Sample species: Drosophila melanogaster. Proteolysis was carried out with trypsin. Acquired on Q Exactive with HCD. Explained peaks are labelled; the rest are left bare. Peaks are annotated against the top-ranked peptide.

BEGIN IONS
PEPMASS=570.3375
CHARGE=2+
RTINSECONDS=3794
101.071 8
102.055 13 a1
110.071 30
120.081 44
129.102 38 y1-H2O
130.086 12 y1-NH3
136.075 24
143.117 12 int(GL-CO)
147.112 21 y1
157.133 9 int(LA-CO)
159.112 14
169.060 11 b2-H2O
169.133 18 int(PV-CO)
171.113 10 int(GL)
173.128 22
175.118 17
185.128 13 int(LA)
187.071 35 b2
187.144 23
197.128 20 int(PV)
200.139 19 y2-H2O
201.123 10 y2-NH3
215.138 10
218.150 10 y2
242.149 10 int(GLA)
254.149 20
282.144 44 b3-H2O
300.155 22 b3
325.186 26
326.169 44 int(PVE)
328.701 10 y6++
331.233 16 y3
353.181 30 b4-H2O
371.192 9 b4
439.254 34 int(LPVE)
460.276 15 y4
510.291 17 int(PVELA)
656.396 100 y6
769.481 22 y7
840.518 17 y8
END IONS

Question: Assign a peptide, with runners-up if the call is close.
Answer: {"EGLALPVELAK": 0.99}